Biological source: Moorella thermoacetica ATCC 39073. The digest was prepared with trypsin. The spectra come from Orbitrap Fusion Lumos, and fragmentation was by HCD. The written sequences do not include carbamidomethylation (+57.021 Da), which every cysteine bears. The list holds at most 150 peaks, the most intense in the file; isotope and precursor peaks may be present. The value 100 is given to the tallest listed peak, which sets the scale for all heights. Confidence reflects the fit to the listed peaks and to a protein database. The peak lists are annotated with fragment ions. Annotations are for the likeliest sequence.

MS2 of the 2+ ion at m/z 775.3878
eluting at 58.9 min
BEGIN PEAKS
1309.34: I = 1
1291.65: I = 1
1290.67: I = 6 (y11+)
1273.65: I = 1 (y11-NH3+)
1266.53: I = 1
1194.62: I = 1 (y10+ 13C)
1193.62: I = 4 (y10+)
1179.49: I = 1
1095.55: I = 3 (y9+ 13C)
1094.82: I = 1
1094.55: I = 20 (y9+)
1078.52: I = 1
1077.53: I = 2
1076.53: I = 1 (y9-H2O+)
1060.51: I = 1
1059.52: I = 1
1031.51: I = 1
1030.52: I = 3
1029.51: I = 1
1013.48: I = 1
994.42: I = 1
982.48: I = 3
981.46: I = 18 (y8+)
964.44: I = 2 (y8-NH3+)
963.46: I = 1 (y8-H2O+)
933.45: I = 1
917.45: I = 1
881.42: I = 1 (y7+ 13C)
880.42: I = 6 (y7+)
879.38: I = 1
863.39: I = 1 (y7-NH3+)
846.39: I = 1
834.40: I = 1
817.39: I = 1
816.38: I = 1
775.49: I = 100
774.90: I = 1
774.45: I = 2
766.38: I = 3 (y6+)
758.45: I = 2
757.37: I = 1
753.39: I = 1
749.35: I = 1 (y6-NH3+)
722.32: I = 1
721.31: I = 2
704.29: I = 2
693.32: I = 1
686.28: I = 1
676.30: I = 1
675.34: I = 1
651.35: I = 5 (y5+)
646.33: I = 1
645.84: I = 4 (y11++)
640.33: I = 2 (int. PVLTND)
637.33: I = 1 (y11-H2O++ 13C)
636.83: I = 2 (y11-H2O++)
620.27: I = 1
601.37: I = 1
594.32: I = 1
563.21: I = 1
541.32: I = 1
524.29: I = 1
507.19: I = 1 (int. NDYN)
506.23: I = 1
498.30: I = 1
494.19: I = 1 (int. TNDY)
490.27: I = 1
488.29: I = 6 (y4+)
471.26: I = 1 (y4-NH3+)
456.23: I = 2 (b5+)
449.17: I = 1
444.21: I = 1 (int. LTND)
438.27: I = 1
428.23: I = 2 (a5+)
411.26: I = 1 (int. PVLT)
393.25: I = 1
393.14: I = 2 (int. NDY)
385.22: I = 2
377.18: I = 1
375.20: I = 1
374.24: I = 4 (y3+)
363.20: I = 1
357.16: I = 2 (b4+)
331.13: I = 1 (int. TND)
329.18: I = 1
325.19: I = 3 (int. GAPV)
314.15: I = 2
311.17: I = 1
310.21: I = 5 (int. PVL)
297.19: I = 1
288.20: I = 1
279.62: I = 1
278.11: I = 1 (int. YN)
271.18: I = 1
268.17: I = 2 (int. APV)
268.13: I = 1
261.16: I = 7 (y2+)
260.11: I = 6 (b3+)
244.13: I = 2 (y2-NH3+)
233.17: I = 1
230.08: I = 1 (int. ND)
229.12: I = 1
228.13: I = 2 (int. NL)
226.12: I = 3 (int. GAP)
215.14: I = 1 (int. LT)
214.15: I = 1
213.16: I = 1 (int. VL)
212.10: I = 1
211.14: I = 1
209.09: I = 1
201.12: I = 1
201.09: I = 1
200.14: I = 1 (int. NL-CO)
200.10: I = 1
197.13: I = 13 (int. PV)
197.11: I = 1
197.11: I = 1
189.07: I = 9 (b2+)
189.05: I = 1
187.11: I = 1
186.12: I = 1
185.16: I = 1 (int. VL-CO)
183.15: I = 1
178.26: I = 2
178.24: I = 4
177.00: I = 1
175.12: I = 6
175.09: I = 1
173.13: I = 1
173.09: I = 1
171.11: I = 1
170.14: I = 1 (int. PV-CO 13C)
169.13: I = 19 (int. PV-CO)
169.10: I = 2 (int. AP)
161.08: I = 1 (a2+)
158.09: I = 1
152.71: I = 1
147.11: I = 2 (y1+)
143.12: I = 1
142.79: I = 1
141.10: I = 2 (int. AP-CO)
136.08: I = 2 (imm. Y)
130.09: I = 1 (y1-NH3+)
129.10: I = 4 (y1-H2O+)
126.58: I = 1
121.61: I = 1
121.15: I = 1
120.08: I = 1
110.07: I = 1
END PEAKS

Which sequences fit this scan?
1. MGAPVLTNDYNLNK (99%)

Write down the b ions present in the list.
b2, b3, b4 and b5.

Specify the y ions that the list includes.
y1, y2, y3, y4, y5, y6, y7, y8, y9, y10 and y11.